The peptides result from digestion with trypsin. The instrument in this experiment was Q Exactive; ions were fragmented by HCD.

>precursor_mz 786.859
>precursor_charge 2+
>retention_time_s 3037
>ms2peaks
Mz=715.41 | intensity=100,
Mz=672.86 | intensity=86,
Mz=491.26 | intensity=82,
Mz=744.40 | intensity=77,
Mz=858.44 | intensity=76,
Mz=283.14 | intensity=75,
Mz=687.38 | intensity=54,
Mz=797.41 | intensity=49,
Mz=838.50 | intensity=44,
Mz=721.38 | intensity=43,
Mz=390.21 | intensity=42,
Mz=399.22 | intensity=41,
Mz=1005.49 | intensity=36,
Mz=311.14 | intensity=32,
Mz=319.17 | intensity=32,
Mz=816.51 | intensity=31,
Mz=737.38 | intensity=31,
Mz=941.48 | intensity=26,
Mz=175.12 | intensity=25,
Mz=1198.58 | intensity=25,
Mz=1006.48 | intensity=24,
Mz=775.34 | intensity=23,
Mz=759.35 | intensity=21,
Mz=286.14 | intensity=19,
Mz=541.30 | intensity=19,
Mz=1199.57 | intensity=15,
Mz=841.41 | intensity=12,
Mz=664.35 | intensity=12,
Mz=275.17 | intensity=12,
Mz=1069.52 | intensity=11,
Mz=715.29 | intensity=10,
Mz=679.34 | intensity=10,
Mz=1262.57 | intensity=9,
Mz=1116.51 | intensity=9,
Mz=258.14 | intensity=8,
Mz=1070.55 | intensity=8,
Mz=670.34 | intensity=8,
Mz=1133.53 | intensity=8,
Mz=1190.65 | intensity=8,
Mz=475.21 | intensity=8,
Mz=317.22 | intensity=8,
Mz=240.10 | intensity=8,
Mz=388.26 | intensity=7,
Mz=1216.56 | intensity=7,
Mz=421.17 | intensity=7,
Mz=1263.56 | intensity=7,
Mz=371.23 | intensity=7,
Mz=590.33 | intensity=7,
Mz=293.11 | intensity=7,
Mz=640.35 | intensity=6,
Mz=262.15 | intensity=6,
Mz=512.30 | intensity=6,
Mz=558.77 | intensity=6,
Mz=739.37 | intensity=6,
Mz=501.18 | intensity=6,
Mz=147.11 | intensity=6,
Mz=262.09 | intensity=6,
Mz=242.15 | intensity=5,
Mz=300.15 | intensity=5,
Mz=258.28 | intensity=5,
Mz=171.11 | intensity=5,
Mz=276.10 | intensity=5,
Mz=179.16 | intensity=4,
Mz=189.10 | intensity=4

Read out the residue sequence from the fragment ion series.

The precursor at m/z 786.859 with charge 2+ has a neutral mass of 1571.703 Da.

From a start of water plus a proton (19.018), the y ions read from the C-terminal end:
y1 175.12: +156.10 = R
y2 262.15: +87.03 = S
y3 319.17: +57.02 = G
y4 390.21: +71.04 = A
y5 491.26: +101.05 = T
y6 590.33: +99.07 = V
y7 687.38: +97.05 = P
y8 744.40: +57.02 = G
y9 858.44: +114.04 = N
y11 1133.53: +275.09 = perhaps M(+15.99) + Q (order unknown)
y12 1262.57: +129.04 = E
Interval from the last y ion to the full peptide (MH+): 310.14 = perhaps F + Y (order unknown)

Together the steps give <gap 310.14>E<gap 275.09>NGPVTAGSR, with each open stretch written as its mass.

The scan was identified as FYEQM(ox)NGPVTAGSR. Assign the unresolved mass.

310.14 = FY (calculated 310.132)
275.09 = QM(ox) (calculated 275.094)
Calculated mass 1571.704 Da; observed 1571.703 Da.

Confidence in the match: 99%
Assignments: 175.12 (y1), 262.15 (y2), 319.17 (y3), 390.21 (y4), 491.26 (y5), 590.33 (y6), 687.38 (y7), 744.40 (y8), 858.44 (y9), 1133.53 (y11), 1262.57 (y12), 311.14 (b2), 841.41 (y9-NH3), 941.48 (y10-CH4SO), 1116.51 (y11-NH3), 1198.58 (y12-CH4SO), 283.14 (a2), 262.09 (int(M(ox)N)), 276.10 (int(QM(ox))), 293.11 (int(YE)), 421.17 (int(YEQ))